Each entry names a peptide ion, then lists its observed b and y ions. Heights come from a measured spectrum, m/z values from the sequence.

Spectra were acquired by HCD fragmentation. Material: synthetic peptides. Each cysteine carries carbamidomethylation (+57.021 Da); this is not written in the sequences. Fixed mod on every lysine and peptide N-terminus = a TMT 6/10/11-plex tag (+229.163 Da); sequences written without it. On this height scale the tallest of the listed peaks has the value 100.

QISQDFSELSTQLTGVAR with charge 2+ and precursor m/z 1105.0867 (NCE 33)
```
175.1190/28 y1
246.1561/10 y2
358.2288/100 b1
402.2459/17 y4
471.3128/54 b2
503.2936/17 y5
558.3448/21 b3
616.3777/13 y6
686.4034/16 b4
744.4363/7 y7
801.4304/82 b5
845.4839/10 y8
932.5160/21 y9
948.4988/18 b6
1035.5309/7 b7
1045.6000/24 y10
1164.5735/22 b8
1261.6747/15 y12
1277.6575/10 b9
1364.6896/7 b10
1408.7430/27 y13
1523.7700/8 y14
1738.8606/11 y16
```

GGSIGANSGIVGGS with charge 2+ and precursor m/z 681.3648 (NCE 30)
```
106.0499/3 y1
163.0713/11 y2
220.0928/7 y3
319.1612/29 y4
431.2452/7 b3
432.2453/2 y5
544.3292/19 b4
601.3507/16 b5
672.3878/46 b6
786.4307/18 b7
873.4628/9 b8
930.4843/100 b9
931.4843/37 y11
1043.5682/50 b10
1142.6367/8 b11
```

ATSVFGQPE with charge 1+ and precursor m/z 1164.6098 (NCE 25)
```
245.1132/10 y2
301.2073/11 b1
373.1718/1 y3
402.2550/13 b2
489.2870/19 b3
588.3555/58 b4
735.4238/39 b5
792.4453/20 b6
920.5039/100 b7
```

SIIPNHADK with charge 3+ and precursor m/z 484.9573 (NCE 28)
```
317.2022/2 b1
350.2030/59 y4^2
376.2757/31 y1
407.2245/2 y5^2
430.2863/20 b2
446.2661/70 b6^2
455.7508/25 y6^2
481.7847/42 b7^2
491.3027/99 y2
512.2928/2 y7^2
539.2982/9 b8^2
543.3704/70 b3
562.3398/100 y3
699.3987/10 y4
754.4661/76 b5
813.4417/6 y5
910.4944/3 y6
```

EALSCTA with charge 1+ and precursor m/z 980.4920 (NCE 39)
```
191.1026/1 y2
351.1333/3 y3
359.2128/68 b1
430.2499/100 b2
543.3340/65 b3
630.3660/30 b4
790.3967/14 b5
891.4443/8 b6
```

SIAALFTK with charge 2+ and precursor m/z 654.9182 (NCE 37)
```
317.2022/68 b1
376.2757/40 y1
430.2863/49 b2
477.3234/45 y2
501.3234/74 b3
572.3605/100 b4
624.3918/77 y3
685.4446/82 b5
737.4759/49 y4
808.5130/48 y5
832.5130/39 b6
879.5501/62 y6
933.5607/16 b7
992.6342/27 y7
```

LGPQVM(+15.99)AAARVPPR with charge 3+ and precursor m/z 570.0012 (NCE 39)
```
175.1190/72 y1
272.1717/12 y2
312.7007/5 y5^2
343.2543/51 b1
348.2192/7 y6^2
369.2245/79 y3
383.7378/12 y7^2
400.2757/89 b2
419.2563/33 y8^2
468.2929/37 y4
497.3285/7 b3
620.8553/14 b10^2
624.3940/18 y5
625.3871/100 b4
654.8639/4 y12^2
670.3895/4 b11^2
683.3746/12 y13^2
724.4555/33 b5
766.4683/5 y7
767.4423/4 b13^2
837.5054/4 y8
871.4909/2 b6
984.5408/2 y9
```

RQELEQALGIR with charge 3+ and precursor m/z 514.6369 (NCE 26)
```
175.1190/56 y1
193.6393/6 b1^2
257.6686/6 b2^2
288.2030/4 y2
322.1899/42 b3^2
329.2057/5 y6^2
345.2245/20 y3
378.7319/9 b4^2
443.2532/76 b5^2
458.3085/23 y4
507.2825/37 b6^2
529.3456/34 y5
542.8011/39 b7^2
599.3431/32 b8^2
627.8538/100 b9^2
657.4042/48 y6
684.3959/58 b10^2
786.4468/21 y7
899.5309/20 y8
1028.5735/4 y9
```

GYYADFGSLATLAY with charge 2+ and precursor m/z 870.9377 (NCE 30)
```
182.0812/14 y1
253.1183/21 y2
366.2024/6 y3
450.2550/8 b2
613.3184/10 b3
684.3555/24 b4
799.3824/100 b5
946.4508/31 b6
1003.4723/35 b7
1090.5043/90 b8
1203.5884/19 b9
1274.6255/19 b10
1375.6731/7 b11
```

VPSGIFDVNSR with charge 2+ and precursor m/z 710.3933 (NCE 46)
```
175.1190/54 y1
262.1510/20 y2
329.2386/70 b1
376.1939/22 y3
426.2914/3 b2
475.2623/100 y4
513.3234/6 b3
570.3448/32 b4
590.2892/8 y5
683.4290/15 b5
737.3577/6 y6
850.4418/1 y7
907.4632/5 y8
945.5243/7 b7
994.4952/6 y9
1091.5480/15 y10
```

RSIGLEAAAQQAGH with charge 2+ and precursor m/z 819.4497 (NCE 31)
```
156.0768/100 y1
213.0982/72 y2
284.1353/40 y3
386.2713/8 b1
412.1939/10 y4
514.3085/10 b8^2
540.2525/9 y5
549.8271/6 b9^2
586.3874/8 b3
611.2896/15 y6
613.8564/42 b10^2
677.8857/60 b11^2
682.3267/8 y7
713.4042/51 b12^2
741.9149/49 b13^2
753.3638/14 y8
885.5355/21 b6
956.5726/11 b7
1027.6097/16 b8
1098.6469/20 b9
1226.7054/29 b10
1252.6281/10 y13
1354.7640/21 b11
1425.8011/22 b12
1482.8226/46 b13
```